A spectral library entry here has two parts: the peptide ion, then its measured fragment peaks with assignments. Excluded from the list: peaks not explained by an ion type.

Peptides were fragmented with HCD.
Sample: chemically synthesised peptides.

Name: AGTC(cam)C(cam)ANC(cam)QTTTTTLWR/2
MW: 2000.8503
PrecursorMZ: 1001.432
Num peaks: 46
175.119 25 y1
361.198 40 y2
372.134 4 b4-H2O
390.146 5 b4
474.283 22 y3
532.163 3 b5-H2O
550.176 7 b5
575.330 26 y4
603.201 9 b6-H2O
621.211 10 b6
676.379 23 y5
718.226 6 b7-NH3
735.258 10 b7
777.427 24 y6
806.862 3 y13++
878.265 6 b8-NH3
878.473 25 y7
886.879 13 y14++
895.281 7 b8
928.403 3 y15-H2O++
928.902 4 y15-H2O++ isotope
937.403 10 y15++
965.910 4 y16++
979.528 29 y8
992.430 58 p-H2O++
992.927 100 p-NH3++
1006.317 4 b9-NH3
1023.345 9 b9
1106.377 4 b10-H2O
1107.581 18 y9
1124.389 8 b10
1207.425 3 b11-H2O
1225.442 6 b11
1267.609 23 y10
1308.473 4 b12-H2O
1381.653 23 y11
1409.521 3 b13-H2O
1452.691 12 y12
1510.562 3 b14-H2O
1511.571 3 b14-NH3
1528.578 3 b14
1612.727 9 y13
1623.646 5 b15-H2O
1641.673 5 b15
1827.736 4 b16
1828.752 5 b16 isotope
Confidence: secure